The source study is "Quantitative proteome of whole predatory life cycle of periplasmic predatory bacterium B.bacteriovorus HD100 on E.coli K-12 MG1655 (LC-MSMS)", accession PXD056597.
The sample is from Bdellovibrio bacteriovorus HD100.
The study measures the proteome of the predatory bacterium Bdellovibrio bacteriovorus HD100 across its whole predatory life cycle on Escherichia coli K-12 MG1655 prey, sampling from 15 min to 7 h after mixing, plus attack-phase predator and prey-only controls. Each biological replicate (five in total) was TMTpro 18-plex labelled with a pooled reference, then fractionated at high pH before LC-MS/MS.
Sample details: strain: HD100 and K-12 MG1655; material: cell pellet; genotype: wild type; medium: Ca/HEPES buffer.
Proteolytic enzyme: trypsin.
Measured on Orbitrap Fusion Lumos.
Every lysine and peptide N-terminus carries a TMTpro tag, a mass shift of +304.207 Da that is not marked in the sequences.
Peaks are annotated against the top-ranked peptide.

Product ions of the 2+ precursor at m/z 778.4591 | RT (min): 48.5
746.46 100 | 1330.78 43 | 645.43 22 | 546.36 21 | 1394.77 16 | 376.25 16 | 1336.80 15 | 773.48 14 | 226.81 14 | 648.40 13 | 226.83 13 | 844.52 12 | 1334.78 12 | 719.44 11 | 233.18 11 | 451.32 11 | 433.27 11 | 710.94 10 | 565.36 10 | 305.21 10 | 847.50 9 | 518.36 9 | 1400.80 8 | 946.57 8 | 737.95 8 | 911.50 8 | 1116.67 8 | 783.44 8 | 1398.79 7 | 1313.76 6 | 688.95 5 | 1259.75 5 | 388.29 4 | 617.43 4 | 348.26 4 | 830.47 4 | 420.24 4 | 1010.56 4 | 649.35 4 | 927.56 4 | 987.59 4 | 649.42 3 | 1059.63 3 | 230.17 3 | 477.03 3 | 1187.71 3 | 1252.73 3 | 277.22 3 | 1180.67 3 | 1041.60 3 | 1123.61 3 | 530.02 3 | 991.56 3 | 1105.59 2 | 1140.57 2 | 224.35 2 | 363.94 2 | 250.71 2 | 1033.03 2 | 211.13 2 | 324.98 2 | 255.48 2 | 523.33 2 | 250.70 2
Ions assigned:
ion	m/z
y1 +K	451.32
y2 +N	565.36
y4 +AM(ox)	783.44
y5 +Q	911.50
y6 +V	1010.56
y8 +GL	1180.67
b1 +A	376.25
b2 +G	433.27
b3 +L	546.36
b4 +V	645.43
b5 +Q	773.48
b6 +A	844.52
b7 +M(ox)	991.56
b8 +N	1105.59
y3-64	648.40
y4-64	719.44
y5-64	847.50
y8-64	1116.67
b7-64	927.56
b8-64	1041.60
a1	348.26
a3	518.36
a4	617.43
prec-64(2+)	746.46
whole tag	305.21
Candidates:
1. AGLVQAM(ox)NK - 0.99
Molecular formula: C55[13C]14H120N14[15N]4O19S
Monoisotopic mass: 1554.9049 Da
Precursor error: -0.8 ppm
Share of listed intensity explained: 56%
Bond coverage: 8 of 8
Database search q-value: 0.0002
Precursor neutral mass: 1554.904 Da
Order taken from the database: none